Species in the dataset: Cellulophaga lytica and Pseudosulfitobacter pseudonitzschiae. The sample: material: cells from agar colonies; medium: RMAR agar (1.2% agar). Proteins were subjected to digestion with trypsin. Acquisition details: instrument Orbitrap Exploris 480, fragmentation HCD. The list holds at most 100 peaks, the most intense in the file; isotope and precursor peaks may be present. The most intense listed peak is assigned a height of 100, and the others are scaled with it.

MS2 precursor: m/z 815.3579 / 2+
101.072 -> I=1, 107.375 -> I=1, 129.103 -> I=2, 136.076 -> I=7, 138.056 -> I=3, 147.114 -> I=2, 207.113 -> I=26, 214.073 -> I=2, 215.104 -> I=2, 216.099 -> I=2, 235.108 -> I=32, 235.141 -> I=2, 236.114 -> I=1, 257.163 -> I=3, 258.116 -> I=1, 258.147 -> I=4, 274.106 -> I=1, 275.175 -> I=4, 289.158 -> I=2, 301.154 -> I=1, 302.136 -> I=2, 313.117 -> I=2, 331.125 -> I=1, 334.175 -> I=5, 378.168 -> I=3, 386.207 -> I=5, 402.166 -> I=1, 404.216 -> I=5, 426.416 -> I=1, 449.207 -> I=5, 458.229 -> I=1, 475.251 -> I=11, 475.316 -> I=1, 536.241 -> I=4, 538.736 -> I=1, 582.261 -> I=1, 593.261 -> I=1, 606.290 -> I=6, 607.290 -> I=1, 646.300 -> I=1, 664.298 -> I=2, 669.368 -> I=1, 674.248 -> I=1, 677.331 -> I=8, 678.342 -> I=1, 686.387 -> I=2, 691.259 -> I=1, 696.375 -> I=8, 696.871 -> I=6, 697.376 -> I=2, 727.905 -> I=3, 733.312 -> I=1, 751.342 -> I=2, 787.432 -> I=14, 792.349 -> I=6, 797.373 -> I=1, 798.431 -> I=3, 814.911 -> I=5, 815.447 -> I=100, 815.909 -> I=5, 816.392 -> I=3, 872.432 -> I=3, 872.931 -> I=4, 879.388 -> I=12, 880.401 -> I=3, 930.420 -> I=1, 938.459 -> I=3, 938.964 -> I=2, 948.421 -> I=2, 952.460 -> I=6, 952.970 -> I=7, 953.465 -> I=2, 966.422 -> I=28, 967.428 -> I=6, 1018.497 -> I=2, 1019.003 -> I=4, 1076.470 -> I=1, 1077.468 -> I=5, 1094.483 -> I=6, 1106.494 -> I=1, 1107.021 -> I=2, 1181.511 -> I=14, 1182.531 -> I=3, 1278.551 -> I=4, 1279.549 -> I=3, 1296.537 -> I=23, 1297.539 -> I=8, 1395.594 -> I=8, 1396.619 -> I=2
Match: AYVDSQSSDAMAEQK
Certainty: near certain, 99%
Elemental formula: C66H104N18O28S
Error: +1.5 ppm
Source protein: Glutamine--tRNA ligase (Celly_1323, F0RHA9)
Precursor neutral mass: 1628.701 Da
Matched peaks: 101.072 is Q immonium; 129.103 is y1-H2O; 136.076 is Y immonium; 147.114 is y1; 207.113 is a2; 215.104 is int VD; 216.099 is int SQ; 235.108 is b2; 236.114 is b2 iso1; 257.163 is y2-H2O; 258.147 is y2-NH3; 274.106 is int SDA; 275.175 is y2; 302.136 is int VDS; 313.117 is int DSQ-H2O; 331.125 is int DSQ; 334.175 is b3; 378.168 is int YVD; 386.207 is y3-H2O; 404.216 is y3; 449.207 is b4; 458.229 is y4-NH3; 475.251 is y4; 536.241 is b5; 538.736 is y10-H2O^2+; 582.261 is y11-H2O^2+; 606.290 is y5; 607.290 is y5 iso1; 664.298 is b6; 677.331 is y6; 733.312 is b7-H2O; 751.342 is b7; 792.349 is y7; 879.388 is y8; 948.421 is y9-H2O; 966.422 is y9; 967.428 is y9 iso1; 1076.470 is y10-H2O; 1077.468 is y10-NH3; 1094.483 is y10; 1181.511 is y11; 1278.551 is y12-H2O; 1279.549 is y12-H2O iso1; 1296.537 is y12; 1297.539 is y12 iso1; 1395.594 is y13